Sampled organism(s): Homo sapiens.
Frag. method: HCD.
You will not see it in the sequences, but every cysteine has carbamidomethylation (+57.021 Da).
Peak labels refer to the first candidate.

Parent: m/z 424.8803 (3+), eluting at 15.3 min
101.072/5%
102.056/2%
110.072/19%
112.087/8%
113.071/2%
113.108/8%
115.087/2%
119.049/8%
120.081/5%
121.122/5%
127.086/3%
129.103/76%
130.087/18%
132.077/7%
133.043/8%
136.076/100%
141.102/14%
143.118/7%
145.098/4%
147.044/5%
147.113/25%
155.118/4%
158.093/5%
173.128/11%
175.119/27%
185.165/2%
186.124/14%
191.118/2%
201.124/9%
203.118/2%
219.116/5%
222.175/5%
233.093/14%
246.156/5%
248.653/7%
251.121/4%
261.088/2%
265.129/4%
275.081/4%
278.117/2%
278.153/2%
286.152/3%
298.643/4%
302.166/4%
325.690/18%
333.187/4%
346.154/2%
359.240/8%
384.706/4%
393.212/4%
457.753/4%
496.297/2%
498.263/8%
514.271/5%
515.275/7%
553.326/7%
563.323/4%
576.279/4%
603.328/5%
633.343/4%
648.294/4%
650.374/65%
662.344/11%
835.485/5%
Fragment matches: 175.12 is y1 +R, 246.16 is y2 +A, 359.24 is y3 +L, 496.30 is y4 +H, 248.65 is y4++, 553.33 is y5 +G, 650.37 is y6 +P, 325.69 is y6++, 835.49 is y8 +GK, 498.26 is y9++ +C, 278.12 is b2 +YN, 158.09 is y1-NH3, 633.34 is y6-NH3, 261.09 is b2-NH3, 186.12 is internal GK, 275.08 is internal NC, 346.15 is internal CGK, 110.07 is imm. H, 112.09 is imm. R-NH3, 133.04 is imm. C(cam), 136.08 is imm. Y
Match: YNCGKPGHLAR, probability 99%
Formula: C54H85N19O15S
Cleavages seen: 8 of 10
Protein's organism: Homo sapiens